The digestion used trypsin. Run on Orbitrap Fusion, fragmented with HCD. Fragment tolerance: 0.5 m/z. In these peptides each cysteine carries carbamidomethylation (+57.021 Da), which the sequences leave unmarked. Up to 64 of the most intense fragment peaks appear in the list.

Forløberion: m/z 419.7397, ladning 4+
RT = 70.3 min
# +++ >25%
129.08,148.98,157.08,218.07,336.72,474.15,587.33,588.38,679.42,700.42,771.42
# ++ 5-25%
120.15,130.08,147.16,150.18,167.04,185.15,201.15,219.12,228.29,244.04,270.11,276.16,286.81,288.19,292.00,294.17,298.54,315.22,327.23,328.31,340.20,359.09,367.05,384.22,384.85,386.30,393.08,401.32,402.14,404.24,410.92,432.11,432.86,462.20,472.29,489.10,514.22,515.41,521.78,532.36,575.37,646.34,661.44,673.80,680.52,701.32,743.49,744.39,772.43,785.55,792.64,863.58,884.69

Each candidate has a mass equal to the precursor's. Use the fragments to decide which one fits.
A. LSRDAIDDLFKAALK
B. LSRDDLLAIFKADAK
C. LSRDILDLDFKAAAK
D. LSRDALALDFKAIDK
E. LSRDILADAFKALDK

Option B. Matching b and y ions: 9 for A, 20 for B, 10 for C, 7 for D and 10 for E.

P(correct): 99%
Fragment assignments:
y1 +K 147.16
y2 +A 218.07
y4 +AD 404.24
y5 +K 532.36
y6 +F 679.42
y7 +I 792.64
y8 +A 863.58
y9++ +L 489.10
b4 472.29
b5 +D 587.33
b5++ 294.17
b6 +L 700.42
y1-H2O 129.08
y3-H2O 315.22
y4-H2O 386.30
y6-H2O 661.44
y6++ or b3-NH3 340.20
immonium F 120.15
y6 M+1 680.52